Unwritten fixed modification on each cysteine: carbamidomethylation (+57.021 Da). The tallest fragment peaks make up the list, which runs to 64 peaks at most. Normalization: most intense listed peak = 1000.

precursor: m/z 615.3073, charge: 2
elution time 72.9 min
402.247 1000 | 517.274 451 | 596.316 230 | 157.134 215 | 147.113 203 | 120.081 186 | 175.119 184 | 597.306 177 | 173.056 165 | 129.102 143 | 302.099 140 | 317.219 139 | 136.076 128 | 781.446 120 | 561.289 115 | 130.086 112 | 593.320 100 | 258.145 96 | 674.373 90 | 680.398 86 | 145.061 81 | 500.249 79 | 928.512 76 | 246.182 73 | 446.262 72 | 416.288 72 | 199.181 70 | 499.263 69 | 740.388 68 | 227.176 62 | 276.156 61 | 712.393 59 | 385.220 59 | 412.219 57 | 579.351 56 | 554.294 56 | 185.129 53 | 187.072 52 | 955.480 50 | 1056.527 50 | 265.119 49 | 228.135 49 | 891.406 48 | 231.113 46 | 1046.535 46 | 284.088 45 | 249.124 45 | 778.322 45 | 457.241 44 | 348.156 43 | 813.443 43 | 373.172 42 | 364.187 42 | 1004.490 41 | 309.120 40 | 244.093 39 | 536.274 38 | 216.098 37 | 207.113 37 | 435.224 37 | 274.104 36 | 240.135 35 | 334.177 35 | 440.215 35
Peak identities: y(1) (147.113), imm F (120.081), b(2) (173.056), y(1)-H2O (129.102), b(3) (302.099), y(3) (317.219), imm Y (136.076), y(7) (781.446), y(1)-NH3 (130.086), y(6) (680.398), a(2) (145.061), y(8) (928.512), y(2) (246.182), y(4) (416.288), y(5) (579.351), b(3)-H2O (284.088), int(TYV) (364.187), int(TYVA) (435.224), a(3) (274.104), int(YVA) (334.177)
Hits:
* DGEFTTYVAVK 0.99
Modified residues: none
Calculated monoisotopic mass: 1228.5976 Da
Backbone bonds with an ion: 9 of 10
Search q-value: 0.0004
Protein match: HicB family protein (HMPREF0397_0611, D5RBM6)

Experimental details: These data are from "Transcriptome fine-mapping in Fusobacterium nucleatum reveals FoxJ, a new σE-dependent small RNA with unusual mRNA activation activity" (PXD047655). The sample was obtained from Fusobacterium nucleatum subsp. nucleatum ATCC 23726. The sample: strain: ATCC 23726; material: cells; genome: NZ_CP028109.1. The proteins had been digested by trypsin. Instrument: Orbitrap Fusion, HCD.